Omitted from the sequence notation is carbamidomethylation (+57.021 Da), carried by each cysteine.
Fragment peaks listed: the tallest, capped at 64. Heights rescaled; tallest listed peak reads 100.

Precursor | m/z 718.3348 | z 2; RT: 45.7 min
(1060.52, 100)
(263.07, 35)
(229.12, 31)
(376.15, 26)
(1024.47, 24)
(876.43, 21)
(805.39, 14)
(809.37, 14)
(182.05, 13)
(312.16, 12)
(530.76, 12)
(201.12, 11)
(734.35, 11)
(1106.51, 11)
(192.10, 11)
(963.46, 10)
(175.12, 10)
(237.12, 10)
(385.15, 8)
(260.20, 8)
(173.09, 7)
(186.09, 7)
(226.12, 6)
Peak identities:
201.12 a2
229.12 b2
260.20 y2
263.07 internal-DM[+15.9949]
312.16 b3-CH4SO
376.15 b3
530.76 y10++
734.35 y6
805.39 y7
876.43 y8
963.46 y9
1060.52 y10
Peptide call: IDM[+15.9949]PSAASEEELK
Certainty: 99%
PTMs: oxidation on M3; Error: +0.2 ppm; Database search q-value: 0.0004; Stretches of unproven order: I1-D2, S8-E11, L12-K13

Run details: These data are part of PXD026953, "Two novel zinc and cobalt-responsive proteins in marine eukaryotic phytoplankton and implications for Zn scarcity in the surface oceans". Sample details: organism: Thalassiosira pseudonana; strain: CCMP1335; material: whole cells; treatment: cobalt added (no zinc); time: log phase; medium: EDTA-buffered trace metal seawater medium. Protease for the digest: trypsin. Data acquired on Q Exactive.